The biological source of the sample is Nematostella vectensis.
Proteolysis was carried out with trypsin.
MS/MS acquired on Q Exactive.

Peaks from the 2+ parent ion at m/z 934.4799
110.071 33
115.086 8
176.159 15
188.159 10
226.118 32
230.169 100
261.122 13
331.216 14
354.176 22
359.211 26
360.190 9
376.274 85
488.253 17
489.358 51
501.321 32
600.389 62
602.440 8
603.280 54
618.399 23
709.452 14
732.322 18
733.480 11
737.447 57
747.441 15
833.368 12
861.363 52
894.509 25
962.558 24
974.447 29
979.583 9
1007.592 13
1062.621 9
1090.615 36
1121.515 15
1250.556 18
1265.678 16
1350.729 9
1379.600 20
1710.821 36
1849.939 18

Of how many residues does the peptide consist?
Residue count: 11.

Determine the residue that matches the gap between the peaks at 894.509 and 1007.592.
Gap of 113.083 observed, consistent with residue mass 113.084 for leucine or isoleucine (L/I).

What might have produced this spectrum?
1. [TMT6plex]-EEDEEIFEELK[TMT6plex]	0.99

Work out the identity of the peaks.
whole tag 230.169 | y(1) 376.274 | y(3)-H2O 600.389 | b(3) 603.280 | b(5) 861.363 | y(2) 489.358 | b(6) 974.447 | b(1) 359.211 | y(5) 894.509 | y(3) 618.399 | b(9) 1379.600 | b(4) 732.322 | b(8) 1250.556 | b(2) 488.253 | y(8) 1265.678 | y(4) 747.441 | b(7) 1121.515 | a(1) 331.216 | y(6) 1007.592 | a(5) 833.368